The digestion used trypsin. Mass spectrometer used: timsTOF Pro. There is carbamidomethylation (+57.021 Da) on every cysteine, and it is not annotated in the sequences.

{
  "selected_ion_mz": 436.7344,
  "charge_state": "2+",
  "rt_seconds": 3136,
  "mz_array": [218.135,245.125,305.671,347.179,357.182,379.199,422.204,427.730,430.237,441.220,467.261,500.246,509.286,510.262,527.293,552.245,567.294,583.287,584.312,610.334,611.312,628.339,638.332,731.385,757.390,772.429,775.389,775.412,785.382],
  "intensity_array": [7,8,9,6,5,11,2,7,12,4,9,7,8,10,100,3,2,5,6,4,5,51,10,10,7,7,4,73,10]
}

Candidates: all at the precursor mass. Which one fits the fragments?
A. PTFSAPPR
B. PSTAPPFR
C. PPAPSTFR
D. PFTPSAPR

D
Matched b and y ions stand at 2 for A, 2 for B, 2 for C and 5 for D.

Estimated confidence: near certain
Peak identities:
ion	m/z
b(2)	245.125
y(6)-H2O(2+)	305.671
y(7)-H2O(2+)	379.199
parent-H2O(2+)	427.730
y(4)	430.237
y(5)-H2O	509.286
y(5)-NH3	510.262
y(5)	527.293
b(6)-H2O	583.287
y(6)-H2O	610.334
y(6)-NH3	611.312
y(6)	628.339
y(7)-H2O	757.390
y(7)	775.412